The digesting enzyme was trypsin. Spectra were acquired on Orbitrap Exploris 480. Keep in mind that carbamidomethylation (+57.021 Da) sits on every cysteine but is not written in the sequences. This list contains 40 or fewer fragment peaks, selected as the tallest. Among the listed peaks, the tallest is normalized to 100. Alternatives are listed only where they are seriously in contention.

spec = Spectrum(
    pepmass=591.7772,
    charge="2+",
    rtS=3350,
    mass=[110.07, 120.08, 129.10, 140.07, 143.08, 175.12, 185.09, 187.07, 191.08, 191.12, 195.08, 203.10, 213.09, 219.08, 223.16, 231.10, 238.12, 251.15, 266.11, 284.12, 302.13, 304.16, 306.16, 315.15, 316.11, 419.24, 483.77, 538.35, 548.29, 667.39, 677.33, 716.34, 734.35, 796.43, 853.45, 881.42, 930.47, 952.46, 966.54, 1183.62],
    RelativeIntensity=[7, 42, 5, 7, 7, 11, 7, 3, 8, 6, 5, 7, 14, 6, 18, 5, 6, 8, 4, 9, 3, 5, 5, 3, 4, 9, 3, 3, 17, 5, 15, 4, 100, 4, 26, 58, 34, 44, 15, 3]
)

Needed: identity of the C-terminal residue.
Arginine, symbol R.

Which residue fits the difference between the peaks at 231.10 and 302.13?
The two peaks differ by 71.03; this matches alanine (A), residue mass 71.04.

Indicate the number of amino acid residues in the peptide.
Length: 10 residues.

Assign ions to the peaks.
175.12: y1 +R, 306.16: y2 +M, 419.24: y3 +I, 548.29: y4 +E, 677.33: y5 +E, 734.35: y6 +G, 881.42: y7 +F, 952.46: y8 +A, 231.10: b2 +ET, 302.13: b3 +A, 716.34: y6-H2O, 213.09: b2-H2O, 284.12: b3-H2O, 203.10: a2, 187.07: int GE, 316.11: int GEE, 120.08: imm. F

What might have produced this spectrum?
ETAFGEEIMR
ID confidence: near certain

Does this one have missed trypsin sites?
No missed cleavages.

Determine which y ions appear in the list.
y1, y2, y3, y4, y5, y6, y7 and y8.

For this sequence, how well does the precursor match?
The computed m/z is 591.7766; the error is therefore +1.0 ppm.

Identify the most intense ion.
The ion at m/z 734.35 is y6, corresponding to the last 6 residues (GEEIMR), charge 1+.